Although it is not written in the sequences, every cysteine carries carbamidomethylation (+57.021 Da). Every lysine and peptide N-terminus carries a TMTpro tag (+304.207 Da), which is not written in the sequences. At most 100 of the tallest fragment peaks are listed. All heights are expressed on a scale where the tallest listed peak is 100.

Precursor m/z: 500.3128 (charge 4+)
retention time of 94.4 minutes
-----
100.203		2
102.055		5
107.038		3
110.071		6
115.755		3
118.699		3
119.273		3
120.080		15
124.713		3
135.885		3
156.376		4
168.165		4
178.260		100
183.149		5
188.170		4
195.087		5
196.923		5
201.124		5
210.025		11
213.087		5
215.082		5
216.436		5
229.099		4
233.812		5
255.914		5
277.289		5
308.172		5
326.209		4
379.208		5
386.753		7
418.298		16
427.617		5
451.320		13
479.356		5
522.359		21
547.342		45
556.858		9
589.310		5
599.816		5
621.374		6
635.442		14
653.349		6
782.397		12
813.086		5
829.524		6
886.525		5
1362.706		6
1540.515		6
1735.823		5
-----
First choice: IEPLEVALGHLAK (0.99)
Chemical formula: C80[13C]14H158N18[15N]4O24
Bond coverage: 9 of 12
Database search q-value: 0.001
Protein match: Titin (Ttn, A2ASS6)
Location: 4350-4362
Observed mass: 1997.222 Da
Order not shown by the fragments: P3-L4, V6-L8
Annotation: 102.06 = Imm-E | 110.07 = Imm-H | 308.17 = int(LGH) | 379.21 = int(ALGH) | 386.75 = y4++ | 418.30 = b1+ | 451.32 = y1+ | 522.36 = y2+ | 547.34 = b2+ | 556.86 = y8++ | 621.37 = y9++ | 635.44 = y3+ | 829.52 = y5+ | 886.53 = b5+

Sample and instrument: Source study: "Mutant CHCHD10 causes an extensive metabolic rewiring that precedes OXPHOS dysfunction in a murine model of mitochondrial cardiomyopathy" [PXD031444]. In terms of species, the sample is from Mus musculus. Experimental condition: material: heart. Digestion: trypsin. Fragment spectra were generated by HCD and measured on Orbitrap Fusion Lumos.